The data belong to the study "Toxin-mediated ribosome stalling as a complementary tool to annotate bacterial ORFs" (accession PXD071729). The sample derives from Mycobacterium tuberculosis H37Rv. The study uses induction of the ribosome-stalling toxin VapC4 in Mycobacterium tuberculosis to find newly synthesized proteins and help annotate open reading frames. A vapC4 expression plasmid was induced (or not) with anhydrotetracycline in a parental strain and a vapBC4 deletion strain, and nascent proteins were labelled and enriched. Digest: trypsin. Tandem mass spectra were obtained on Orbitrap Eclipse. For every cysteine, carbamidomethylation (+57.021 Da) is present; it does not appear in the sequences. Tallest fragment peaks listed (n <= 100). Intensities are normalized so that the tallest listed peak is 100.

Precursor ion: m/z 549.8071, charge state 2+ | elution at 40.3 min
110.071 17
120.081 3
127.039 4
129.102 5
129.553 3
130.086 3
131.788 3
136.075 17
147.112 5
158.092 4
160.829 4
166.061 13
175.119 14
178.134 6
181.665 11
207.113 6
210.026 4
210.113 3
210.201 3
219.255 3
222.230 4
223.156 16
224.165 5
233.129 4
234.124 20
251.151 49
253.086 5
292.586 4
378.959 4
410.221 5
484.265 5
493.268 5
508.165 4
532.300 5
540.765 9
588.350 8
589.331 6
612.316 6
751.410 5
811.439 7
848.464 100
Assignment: LHPYTAAVAR (99%)
PTMs: none
Formula: C50H79N15O13
Theoretical neutral mass: 1097.5982 Da
Error: +1.3 ppm
Matched intensity: 61%
Backbone bonds with an ion: 6 of 9
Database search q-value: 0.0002
From protein: Transcription antitermination protein NusB (nusB, P9WIV1)
Organism: Mycobacterium tuberculosis
Neutral mass: 1097.600 Da
What each peak is:
110.071	imm H
136.075	imm Y
158.092	y_1-NH3
175.119	y_1
223.156	a_2
251.151	b_2
484.265	y_9-H2O^2+
493.268	y_9^2+
588.350	y_6
612.316	b_5
751.410	y_7
848.464	y_8